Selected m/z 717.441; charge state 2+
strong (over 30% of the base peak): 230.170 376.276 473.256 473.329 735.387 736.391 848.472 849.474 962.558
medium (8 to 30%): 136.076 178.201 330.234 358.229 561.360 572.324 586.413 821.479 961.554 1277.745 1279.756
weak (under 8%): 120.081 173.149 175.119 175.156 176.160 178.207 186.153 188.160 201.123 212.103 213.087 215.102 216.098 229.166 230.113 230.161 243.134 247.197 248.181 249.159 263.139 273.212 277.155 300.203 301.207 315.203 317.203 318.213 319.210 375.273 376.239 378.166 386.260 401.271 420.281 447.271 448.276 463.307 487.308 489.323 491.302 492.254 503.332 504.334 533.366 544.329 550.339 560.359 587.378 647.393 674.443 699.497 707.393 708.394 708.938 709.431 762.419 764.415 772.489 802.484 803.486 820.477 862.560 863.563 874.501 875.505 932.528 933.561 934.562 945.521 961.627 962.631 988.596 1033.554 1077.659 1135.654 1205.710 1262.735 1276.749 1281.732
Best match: [TMT6plex]-QDVYLLPK[TMT6plex] (confidence 99%)
Mods: a TMT 6/10/11-plex tag on the N-terminus and a TMT 6/10/11-plex tag on K8 | Share of listed intensity explained: 54% | Bonds covered: 7 of 7 | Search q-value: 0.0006 | Order not fixed by the main ion series: none
Fragment assignments: 136.076 = immonium Y; 215.102 = int. DV; 230.170 = whole tag; 249.159 = int. YL-CO; 263.139 = int. VY; 277.155 = int. YL; 330.234 = a(1); 358.229 = b(1); 376.276 = y(1); 378.166 = int. DVY; 473.256 = b(2); 473.329 = y(2); 544.329 = a(3); 572.324 = b(3); 586.413 = y(3); 699.497 = y(4); 707.393 = a(4); 735.387 = b(4); 820.477 = a(5); 848.472 = b(5); 862.560 = y(5); 933.561 = a(6); 961.554 = b(6); 961.627 = y(6)

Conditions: Organism: Mus musculus. Experimental condition: run type: fraction series; material: liver; genotype: Hlcs floxed; time: 24 h fasted; tmt mix: eGFP-injected control and iCre-injected Hlcs liver knockout; fraction: 8. The digestion used trypsin. Fragmentation: HCD; instrument: Orbitrap Fusion Lumos.